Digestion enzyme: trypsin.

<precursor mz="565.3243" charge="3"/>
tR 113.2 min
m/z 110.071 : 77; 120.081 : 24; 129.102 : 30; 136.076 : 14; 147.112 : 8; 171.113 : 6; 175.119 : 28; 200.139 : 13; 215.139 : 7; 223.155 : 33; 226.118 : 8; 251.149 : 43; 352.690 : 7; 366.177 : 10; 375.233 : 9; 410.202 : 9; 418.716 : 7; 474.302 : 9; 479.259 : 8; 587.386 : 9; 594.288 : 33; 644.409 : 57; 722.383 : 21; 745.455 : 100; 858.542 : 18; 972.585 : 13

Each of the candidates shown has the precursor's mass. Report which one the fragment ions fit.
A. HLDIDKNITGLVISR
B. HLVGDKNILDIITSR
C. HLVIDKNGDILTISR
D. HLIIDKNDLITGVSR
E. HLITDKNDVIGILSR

The answer is HLDIDKNITGLVISR, option A. A count of matched b and y ions gives 14 for A, 2 for B, 3 for C, 3 for D and 3 for E.

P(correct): 0.99
Assigned peaks:
745.455: y7
110.071: immonium H
644.409: y6
251.149: b2
223.155: a2
594.288: b5
175.119: y1
722.383: b6
858.542: y8
972.585: y9
366.177: b3
474.302: y4
410.202: b7-NH3 2+
587.386: y5
375.233: y3
479.259: b4
418.716: b7 2+
215.139: int IT
352.690: b6-H2O 2+
171.113: int GL